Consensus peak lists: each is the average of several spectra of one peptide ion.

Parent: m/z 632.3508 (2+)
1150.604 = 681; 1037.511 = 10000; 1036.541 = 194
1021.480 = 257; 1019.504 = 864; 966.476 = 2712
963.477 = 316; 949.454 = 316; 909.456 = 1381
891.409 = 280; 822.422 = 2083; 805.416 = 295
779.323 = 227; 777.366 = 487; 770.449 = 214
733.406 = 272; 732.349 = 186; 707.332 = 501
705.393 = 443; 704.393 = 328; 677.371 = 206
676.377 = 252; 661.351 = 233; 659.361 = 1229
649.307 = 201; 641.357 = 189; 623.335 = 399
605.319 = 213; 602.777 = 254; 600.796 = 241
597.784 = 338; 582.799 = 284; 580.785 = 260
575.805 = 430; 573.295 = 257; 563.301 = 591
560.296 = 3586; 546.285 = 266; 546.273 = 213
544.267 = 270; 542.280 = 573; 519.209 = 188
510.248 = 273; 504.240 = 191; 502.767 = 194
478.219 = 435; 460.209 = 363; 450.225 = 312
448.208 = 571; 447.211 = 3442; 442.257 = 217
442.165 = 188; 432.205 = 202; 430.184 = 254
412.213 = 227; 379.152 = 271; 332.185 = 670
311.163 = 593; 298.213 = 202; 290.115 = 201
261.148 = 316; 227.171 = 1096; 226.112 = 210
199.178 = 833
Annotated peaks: y2 261.148, y3 332.185, y4 447.211, y5 560.296, y6 659.361, y7 822.422, y8 909.456, y9 966.476, y10 1037.511, y11 1150.604, y11 2+ 575.805, b2 227.171, b3 298.213, b5 442.257, b6 605.319, b7 704.393, y4-NH3 430.184, y7-NH3 805.416, y9-NH3 949.454, y10-H2O 1019.504, y10-H2O 2+ 510.248, a2 199.178, prec-H2O 2+ 623.335, int AGSY 379.152, y4 isotope 448.208
Best candidate: LIAGSYVLN[+0.9840]ANK (probable)
Mods: deamidation on N9
Theoretical neutral mass: 1262.6871 Da
Explained intensity: 74%
Cleavages seen: 10 of 11
Residues the ladder does not order: N11-K12

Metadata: organism=Zea mays. Fragmented using CID.